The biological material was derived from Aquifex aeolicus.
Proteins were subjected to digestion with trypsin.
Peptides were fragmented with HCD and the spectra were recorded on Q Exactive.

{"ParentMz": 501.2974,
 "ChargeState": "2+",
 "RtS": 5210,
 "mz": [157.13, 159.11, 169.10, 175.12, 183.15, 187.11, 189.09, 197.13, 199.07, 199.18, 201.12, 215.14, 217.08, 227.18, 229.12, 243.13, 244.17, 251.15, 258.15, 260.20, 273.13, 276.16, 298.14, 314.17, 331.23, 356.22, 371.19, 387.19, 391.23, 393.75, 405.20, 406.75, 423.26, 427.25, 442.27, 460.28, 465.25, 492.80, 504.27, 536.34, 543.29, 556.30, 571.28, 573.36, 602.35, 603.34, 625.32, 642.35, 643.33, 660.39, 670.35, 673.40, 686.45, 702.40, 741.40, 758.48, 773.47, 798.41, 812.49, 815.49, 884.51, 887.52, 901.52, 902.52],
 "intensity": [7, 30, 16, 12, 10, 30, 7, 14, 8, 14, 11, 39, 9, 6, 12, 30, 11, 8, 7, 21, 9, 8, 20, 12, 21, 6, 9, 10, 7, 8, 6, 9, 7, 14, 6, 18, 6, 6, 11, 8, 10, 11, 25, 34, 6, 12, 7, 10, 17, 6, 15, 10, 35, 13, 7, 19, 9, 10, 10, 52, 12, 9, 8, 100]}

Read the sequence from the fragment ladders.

The neutral mass calculated from the precursor m/z 501.2974 and charge 2+ is 1000.580 Da.

Beginning at water plus a proton (19.018), read the y ions from the C-terminus:
y2 260.20: +241.18 = a gap consistent with K + L/I
y3 331.23: +71.03 = A
y4 460.28: +129.05 = E
y5 573.36: +113.08 = L/I
y6 686.45: +113.09 = L/I
y7 815.49: +129.04 = E
y8 902.52: +87.03 = S
Last y ion to MH+: 99.07 = V

These steps get as far as VSELLEA[241.18], leaving the gaps open. Read L as L or I.

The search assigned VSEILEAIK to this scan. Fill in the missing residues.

IK weighs 241.179, for the gap of 241.18.
Peptide mass: 1000.580 Da (calculated).

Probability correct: 99%
Annotation:
a2	159.11
b2-H2O	169.10
b2	187.11
internal-SE-CO	189.09
internal-SE-H2O	199.07
internal-IL-CO	199.18
internal-EI-CO	215.14
internal-SE	217.08
internal-IL	227.18
internal-EI	243.13
y2	260.20
b3-H2O	298.14
internal-LEA	314.17
y3	331.23
internal-EIL	356.22
internal-ILEA	427.25
y4-H2O	442.27
y4	460.28
y5	573.36
y6	686.45
y7	815.49
y8-H2O	884.51
y8	902.52
Apparently also in the isolation window: VDLHLYLK (2+), giving y3 423.26, b4 465.25, y4 536.34, y5 673.40, b6 741.40, y7 901.52